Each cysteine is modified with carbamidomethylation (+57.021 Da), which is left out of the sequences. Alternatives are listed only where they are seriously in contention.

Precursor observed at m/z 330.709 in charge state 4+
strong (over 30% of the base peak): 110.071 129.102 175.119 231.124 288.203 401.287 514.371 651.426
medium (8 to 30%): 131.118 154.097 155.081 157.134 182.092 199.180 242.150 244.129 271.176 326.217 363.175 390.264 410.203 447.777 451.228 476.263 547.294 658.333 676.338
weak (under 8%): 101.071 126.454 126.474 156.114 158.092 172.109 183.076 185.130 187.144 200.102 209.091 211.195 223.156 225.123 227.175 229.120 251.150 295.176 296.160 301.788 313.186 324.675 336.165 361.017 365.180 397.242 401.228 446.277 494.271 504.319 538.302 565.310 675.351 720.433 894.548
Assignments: {"175.119": "y1 +R", "288.203": "y2 +L", "401.287": "y3 +I", "514.371": "y4 +L", "651.426": "y5 +H", "326.217": "y5 2+", "390.264": "y6 2+ +K", "894.548": "y7 +D", "447.777": "y7 2+", "504.319": "y8 2+ +L", "242.150": "b2 +LQ", "313.186": "b3 +A", "158.092": "y1-NH3", "271.176": "y2-NH3", "225.123": "b2-NH3", "295.176": "b3-H2O", "296.160": "b3-NH3", "172.109": "internal-QA-CO", "199.180": "internal-LI-CO", "200.102": "internal-QA", "223.156": "internal-HL-CO", "227.175": "internal-LI", "229.120": "internal-LD", "244.129": "internal-DK", "251.150": "internal-HL", "494.271": "internal-LDKH", "101.071": "Imm-Q", "110.071": "Imm-H"}
Peptide: LQALDKHLILR
Confidence: 99%
Modified residues: none | Elemental formula: C60H106N18O15 | Monoisotopic mass: 1318.8085 Da | Intensity explained: 62% | Bond coverage: 9 of 10 | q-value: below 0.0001 | Source protein: glutamate--tRNA ligase (SMACR_05130, A0A8S8ZMM9) | Residues: 24-34 | Species: Sordaria macrospora | Observed mass: 1318.807 Da | Order not fixed by the main ion series: L1-Q2

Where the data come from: Source species: Sordaria macrospora. Sample details: strain: R19027 (wild type); genotype: wild type; genome: PRJNA391581; material: mycelium; time: 7 days; medium: BMM liquid medium; method: trypsin digestion, pH 8. Protein cleavage by trypsin.